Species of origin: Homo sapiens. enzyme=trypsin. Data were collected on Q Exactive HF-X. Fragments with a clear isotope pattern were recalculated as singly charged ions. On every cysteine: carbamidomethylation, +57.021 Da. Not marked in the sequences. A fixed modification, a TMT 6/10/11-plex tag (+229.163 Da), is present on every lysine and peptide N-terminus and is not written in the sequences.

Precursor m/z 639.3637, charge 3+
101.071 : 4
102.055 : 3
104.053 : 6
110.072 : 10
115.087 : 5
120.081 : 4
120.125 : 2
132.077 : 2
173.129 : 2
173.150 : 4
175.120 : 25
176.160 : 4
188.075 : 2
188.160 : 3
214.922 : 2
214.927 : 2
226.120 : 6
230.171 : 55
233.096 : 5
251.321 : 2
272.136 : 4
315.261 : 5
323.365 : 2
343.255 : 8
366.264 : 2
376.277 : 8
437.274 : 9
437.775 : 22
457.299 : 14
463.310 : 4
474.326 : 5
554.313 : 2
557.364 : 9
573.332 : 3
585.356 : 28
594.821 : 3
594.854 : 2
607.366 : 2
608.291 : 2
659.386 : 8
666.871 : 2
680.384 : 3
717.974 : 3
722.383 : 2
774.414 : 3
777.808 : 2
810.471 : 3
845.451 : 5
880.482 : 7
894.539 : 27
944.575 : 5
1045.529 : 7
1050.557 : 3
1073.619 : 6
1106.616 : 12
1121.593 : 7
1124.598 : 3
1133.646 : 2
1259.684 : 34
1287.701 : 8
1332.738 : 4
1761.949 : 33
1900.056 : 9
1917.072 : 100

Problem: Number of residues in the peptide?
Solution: It has 12 residues.

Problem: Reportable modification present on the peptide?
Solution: No, there is none to report.

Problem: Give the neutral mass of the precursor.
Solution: The calculation (m/z − 1.00728) × 3 returns 1915.069 Da.

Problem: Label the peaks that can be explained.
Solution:
175.120 y(1)+
894.539 y(5)+
1106.616 y(7)+
343.255 b(1)+
457.299 b(2)+
585.356 b(3)+
810.471 b(5)+
272.136 y(2)-NH3+
315.261 a(1)+
557.364 a(3)+
101.071 immonium Q
120.081 immonium F
230.171 intact tag

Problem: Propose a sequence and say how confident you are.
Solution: LNQPQPDFTKNR
Probability: 99%

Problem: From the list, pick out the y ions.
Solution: y1, y5 and y7.